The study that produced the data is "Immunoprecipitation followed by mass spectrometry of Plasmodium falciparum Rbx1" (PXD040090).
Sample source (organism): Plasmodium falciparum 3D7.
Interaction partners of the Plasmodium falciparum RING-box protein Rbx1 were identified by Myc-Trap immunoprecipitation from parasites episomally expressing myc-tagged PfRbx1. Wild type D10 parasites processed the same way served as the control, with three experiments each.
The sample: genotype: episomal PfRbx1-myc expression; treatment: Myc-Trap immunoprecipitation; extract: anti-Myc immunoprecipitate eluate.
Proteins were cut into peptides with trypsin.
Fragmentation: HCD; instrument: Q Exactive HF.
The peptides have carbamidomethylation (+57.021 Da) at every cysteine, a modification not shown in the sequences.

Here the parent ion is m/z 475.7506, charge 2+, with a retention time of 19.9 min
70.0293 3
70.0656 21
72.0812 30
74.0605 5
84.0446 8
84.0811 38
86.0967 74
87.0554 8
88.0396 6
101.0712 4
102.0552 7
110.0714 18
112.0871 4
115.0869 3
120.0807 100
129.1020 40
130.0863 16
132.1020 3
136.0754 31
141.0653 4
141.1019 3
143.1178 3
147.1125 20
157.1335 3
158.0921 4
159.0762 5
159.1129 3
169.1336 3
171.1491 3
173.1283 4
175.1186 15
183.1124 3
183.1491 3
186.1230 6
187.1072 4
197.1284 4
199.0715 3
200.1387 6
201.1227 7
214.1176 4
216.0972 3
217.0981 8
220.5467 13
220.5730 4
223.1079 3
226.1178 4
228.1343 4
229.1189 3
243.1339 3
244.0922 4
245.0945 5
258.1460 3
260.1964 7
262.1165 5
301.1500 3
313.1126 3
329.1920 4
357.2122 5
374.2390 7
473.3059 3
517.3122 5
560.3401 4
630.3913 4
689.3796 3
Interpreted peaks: imm V 72.08, imm E-H2O 84.04, imm K-NH3 84.08, imm L/I 86.10, imm N 87.06, imm E 102.06, imm F 120.08, y1-H2O 129.10, y1-NH3 130.09, y1 147.11, int SV-CO 159.11, int VN-CO 186.12, int SV 187.11, int NL-CO 200.14, int VN 214.12, int NE-CO 216.10, int NL 228.13, int NE 244.09, b2-NH3 245.09, y2 260.20, b2 262.12, int SVN 301.15, y3-NH3 357.21, y3 374.24, y4 473.31, y5 560.34, y6 689.38
Proposed peptide: FNESVNLK
Confidence in the match: 99%
Also possible: -
Modifications: none
Calculated mass: 949.4869 Da
Intensity explained: 65%
Cleavages seen: 6 of 7
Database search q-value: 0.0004
Protein match: histone acetyltransferase (PF3D7_0823300, Q8IB67)
Location: 687-694
Species: Plasmodium falciparum
Observed mass: 949.487 Da